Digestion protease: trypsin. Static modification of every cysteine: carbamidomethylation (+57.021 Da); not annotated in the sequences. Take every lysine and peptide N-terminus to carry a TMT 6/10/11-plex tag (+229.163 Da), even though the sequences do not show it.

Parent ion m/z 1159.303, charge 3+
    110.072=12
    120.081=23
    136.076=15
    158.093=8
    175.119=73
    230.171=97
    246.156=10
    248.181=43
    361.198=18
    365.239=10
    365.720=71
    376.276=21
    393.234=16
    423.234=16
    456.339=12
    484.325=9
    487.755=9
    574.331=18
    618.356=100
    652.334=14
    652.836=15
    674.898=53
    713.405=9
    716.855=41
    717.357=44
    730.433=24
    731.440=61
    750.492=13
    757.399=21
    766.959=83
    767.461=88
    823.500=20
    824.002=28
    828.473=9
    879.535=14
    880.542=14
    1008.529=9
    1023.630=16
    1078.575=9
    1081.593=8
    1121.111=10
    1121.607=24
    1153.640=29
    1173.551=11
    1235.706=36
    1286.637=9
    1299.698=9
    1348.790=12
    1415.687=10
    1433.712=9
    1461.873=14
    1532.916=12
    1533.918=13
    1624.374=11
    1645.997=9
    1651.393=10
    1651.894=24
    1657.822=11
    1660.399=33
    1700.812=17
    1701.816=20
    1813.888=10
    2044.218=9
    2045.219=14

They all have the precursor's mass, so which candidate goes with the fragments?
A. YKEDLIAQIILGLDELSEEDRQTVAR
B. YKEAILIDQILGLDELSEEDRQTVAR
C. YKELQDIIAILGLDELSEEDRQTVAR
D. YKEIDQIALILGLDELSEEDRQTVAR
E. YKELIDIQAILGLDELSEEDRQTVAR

Choose C, YKELQDIIAILGLDELSEEDRQTVAR. b and y ions matched to peaks: 18 for A, 18 for B, 25 for C, 23 for D and 20 for E.

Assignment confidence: near certain
Fragment matches:
- y1+, 175.12
- y2+, 246.16
- y5+, 574.33
- y6+, 730.43
- y6++, 365.72
- y7++, 423.23
- y8++, 487.76
- y11++, 652.33
- y12++, 716.86
- y20++, 1121.11
- b1+, 393.23
- b2+, 750.49
- b3+, 879.54
- b6+, 1235.71
- b6++, 618.36
- b7+, 1348.79
- b7++, 674.90
- b8+, 1461.87
- b8++, 731.44
- b9+, 1532.92
- b9++, 766.96
- b10+, 1646.00
- b10++, 823.50
- b14+, 2044.22
- b25++, 1651.39
- y1-NH3+, 158.09
- y6-NH3+, 713.41
- y10-NH3+, 1173.55
- y11-NH3+, 1286.64
- y12-NH3+, 1415.69
- y15-NH3+, 1700.81
- y16-NH3+, 1813.89
- a1+, 365.24
- precursor-NH3+++, 1153.64
- imm(Y), 136.08
- tag ion, 230.17
- y11++ M+1, 652.84
- y12++ M+1, 717.36
- b9++ M+1, 767.46
- b10++ M+1, 824.00
- b3+ M+1, 880.54
- y20++ M+1, 1121.61
- b9+ M+1, 1533.92
- b25++ M+1, 1651.89
- y15-NH3+ M+1, 1701.82
- b14+ M+1, 2045.22